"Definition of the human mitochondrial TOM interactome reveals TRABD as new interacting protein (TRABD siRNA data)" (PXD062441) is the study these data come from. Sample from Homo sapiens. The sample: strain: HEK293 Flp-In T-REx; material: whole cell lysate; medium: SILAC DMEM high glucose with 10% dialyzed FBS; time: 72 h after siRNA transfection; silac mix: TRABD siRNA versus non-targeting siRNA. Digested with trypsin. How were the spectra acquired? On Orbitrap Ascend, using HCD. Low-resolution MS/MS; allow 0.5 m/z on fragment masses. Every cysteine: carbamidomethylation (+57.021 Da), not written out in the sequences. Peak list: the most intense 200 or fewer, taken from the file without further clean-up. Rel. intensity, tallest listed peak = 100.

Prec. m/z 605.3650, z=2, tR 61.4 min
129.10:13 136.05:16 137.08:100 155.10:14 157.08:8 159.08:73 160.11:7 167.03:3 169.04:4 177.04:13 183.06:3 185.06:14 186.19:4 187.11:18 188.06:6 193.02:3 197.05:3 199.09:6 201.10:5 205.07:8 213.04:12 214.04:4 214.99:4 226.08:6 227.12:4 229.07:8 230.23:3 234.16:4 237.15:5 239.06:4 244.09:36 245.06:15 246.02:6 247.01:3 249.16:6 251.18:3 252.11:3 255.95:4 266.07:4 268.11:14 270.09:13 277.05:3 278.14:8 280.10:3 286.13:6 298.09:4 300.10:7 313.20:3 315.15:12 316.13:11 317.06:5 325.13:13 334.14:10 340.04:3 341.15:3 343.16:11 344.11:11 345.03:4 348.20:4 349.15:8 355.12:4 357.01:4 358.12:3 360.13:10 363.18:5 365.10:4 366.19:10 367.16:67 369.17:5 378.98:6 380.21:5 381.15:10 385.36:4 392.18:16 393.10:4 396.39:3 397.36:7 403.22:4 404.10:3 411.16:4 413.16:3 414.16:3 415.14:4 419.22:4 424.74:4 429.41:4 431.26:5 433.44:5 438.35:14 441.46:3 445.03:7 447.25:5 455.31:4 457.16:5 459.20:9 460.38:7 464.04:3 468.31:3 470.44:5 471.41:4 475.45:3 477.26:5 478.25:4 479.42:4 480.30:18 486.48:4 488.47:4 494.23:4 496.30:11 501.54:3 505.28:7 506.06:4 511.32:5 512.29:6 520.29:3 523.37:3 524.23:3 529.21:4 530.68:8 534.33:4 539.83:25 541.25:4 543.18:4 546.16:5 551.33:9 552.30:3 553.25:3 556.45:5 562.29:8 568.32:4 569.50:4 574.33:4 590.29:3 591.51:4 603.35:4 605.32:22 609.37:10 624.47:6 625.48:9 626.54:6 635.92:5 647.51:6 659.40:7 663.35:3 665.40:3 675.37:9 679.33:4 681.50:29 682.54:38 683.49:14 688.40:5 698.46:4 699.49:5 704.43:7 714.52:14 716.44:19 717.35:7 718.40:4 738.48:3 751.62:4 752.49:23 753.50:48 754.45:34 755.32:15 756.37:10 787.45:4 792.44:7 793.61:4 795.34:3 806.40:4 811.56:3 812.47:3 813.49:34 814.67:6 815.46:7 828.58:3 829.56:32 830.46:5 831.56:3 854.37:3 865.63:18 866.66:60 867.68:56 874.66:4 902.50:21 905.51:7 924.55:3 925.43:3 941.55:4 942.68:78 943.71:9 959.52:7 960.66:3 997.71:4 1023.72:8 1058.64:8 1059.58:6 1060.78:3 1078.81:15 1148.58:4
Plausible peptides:
- MK[Label:13C(6)15N(2)]LDYILGLK[Label:13C(6)15N(2)] [very strong, 99%]
Chemical formula: C44[13C]12H96N8[15N]4O14S
Monoisotopic mass: 1208.7174 Da
Protein match: Small ribosomal subunit protein uS4 (RPS9, P46781)
Position in protein: 92-101
Order not fixed by the main ion series: G8-L9
Peak identities: 155.10: y1; 325.13: y3; 438.35: y4; 551.33: y5; 714.52: y6; 829.56: y7; 942.68: y8; 1078.81: y9; 381.15: b3; 496.30: b4; 659.40: b5; 137.08: y1-18; 268.11: b2 or y2; 136.05: imm. Y; 552.30: y5 13C; 830.46: y7 13C; 943.71: y8 13C